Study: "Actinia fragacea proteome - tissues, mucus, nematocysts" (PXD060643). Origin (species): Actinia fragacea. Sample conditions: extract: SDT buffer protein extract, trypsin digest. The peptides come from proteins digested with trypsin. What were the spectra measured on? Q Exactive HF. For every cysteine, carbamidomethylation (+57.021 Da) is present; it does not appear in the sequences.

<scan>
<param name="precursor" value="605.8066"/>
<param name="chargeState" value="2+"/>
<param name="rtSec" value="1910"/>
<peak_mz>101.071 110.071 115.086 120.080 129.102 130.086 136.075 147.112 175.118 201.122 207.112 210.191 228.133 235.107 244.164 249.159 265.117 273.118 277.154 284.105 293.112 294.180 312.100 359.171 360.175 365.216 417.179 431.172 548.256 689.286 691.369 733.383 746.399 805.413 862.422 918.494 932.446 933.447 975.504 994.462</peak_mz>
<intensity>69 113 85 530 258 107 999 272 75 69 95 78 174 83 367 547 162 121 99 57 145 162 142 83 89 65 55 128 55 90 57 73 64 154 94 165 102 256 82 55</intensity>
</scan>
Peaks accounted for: 136.075 Y immonium, 175.118 y1, 265.117 a2, 293.112 b2, 691.369 y6, 805.413 y7, 918.494 y8
First choice: YEINTNLSTR
Conf.: fairly confident, 90%
Mods: none | Matched intensity: 27% | Cleavages seen: 4 of 9 | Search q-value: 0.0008 | Protein match: UPF0160 protein MYG1, mitochondrial-like (LOC116308081, A0A6P8J2W5)